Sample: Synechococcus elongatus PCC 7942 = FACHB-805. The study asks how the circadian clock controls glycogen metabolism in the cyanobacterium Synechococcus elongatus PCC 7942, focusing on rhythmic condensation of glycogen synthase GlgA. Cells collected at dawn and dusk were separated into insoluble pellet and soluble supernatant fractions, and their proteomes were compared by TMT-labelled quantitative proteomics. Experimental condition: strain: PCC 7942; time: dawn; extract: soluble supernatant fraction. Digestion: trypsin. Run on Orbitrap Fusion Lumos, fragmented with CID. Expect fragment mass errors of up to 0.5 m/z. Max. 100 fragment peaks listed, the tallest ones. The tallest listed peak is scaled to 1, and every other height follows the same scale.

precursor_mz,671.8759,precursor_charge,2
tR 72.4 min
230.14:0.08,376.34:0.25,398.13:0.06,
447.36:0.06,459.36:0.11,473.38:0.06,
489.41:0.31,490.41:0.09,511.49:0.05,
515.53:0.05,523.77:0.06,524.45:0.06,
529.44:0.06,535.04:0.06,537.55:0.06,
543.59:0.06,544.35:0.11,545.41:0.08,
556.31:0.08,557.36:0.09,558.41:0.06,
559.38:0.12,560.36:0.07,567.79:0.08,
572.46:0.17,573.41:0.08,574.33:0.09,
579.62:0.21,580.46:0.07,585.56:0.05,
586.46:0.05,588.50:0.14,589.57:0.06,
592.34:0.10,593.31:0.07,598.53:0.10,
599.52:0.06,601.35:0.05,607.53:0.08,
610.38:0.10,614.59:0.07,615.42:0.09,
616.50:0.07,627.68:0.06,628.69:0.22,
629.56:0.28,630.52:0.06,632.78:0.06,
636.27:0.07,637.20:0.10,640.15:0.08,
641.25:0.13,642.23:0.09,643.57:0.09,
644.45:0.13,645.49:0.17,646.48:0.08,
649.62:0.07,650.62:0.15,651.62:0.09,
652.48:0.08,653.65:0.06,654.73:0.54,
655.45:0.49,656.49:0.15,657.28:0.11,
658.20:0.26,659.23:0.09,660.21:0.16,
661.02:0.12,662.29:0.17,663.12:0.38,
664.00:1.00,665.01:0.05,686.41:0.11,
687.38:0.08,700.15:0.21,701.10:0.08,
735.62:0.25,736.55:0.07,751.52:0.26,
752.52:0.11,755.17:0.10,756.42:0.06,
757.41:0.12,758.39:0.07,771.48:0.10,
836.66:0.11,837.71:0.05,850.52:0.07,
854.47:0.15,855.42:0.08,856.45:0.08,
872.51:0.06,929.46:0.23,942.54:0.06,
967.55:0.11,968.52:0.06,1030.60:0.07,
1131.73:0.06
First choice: FESEVYVLK(tmt)
Match probability: 90%
Other contenders: none close
Mods: a TMT 6/10/11-plex tag on K9
Elemental formula: C61[13C]4H100N11[15N]O18
Theoretical neutral mass: 1341.7383 Da
Mass error: -0.8 ppm
Intensity explained: 19%
Bonds covered: 6 of 8
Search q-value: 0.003
Protein match: Elongation factor Tu (tuf, P33171)
Species: Synechococcus elongatus
Interpreted peaks:
376.34	y1
489.41	y2
490.41	y2 isotope
574.33	b5-H2O
588.50	y3
589.57	y3 isotope
592.34	b5
598.53	y8(2+)
663.12	p-H2O(2+)
751.52	y4
752.52	y4 isotope
850.52	y5
854.47	b7
855.42	b7 isotope
967.55	b8
968.52	b8 isotope